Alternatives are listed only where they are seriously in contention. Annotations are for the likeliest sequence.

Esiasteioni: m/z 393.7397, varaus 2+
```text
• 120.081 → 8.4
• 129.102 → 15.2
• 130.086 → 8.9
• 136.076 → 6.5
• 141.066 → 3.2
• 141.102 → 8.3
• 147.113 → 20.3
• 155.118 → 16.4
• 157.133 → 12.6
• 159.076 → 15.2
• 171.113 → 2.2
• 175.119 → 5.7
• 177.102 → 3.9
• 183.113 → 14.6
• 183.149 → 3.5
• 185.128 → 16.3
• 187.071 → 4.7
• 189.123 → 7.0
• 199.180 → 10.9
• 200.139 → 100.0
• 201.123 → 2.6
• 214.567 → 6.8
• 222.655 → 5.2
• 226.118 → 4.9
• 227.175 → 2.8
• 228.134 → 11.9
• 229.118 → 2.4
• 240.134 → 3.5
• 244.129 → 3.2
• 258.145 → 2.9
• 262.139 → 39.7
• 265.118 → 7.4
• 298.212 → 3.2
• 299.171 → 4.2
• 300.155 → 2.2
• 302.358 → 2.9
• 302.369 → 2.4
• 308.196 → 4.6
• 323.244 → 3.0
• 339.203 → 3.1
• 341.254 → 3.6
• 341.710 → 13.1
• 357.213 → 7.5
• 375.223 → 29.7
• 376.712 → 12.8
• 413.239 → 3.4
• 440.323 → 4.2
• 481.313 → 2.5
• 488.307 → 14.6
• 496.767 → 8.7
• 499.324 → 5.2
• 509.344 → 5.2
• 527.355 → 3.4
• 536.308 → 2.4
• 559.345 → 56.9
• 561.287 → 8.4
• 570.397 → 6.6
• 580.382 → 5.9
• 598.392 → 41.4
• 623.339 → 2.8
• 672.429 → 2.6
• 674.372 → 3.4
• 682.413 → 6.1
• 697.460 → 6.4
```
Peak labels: y1 +K = 147.113 | y2 +D = 262.139 | y3 +I = 375.223 | y4 +I = 488.307 | y5 +A = 559.345 | y6 +I = 672.429 | b2 +NI = 228.134 | b3 +A = 299.171 | y1-H2O = 129.102 | y1-NH3 = 130.086 | y2-H2O = 244.129 | y3-H2O = 357.213 | b6-NH3 = 623.339 | a2 = 200.139 | internal-IA-CO = 157.133 | internal-IA = 185.128 | internal-II-CO = 199.180 | internal-ID-CO = 201.123 | internal-II = 227.175 | internal-ID = 229.118 | internal-IAI = 298.212 | internal-AIID = 413.239
Putative peptide: NIAIIDK
Certainty: confident, 99%
Modifications: none
Mass error: +0.2 ppm
Explained intensity: 56%
Backbone bonds with an ion: 6 of 6
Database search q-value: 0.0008
Measured neutral mass: 785.465 Da
Residues the ladder does not order: none

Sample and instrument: Organism: Legionella pneumophila. The proteins were cleaved with trypsin. Measured on Q Exactive (HCD).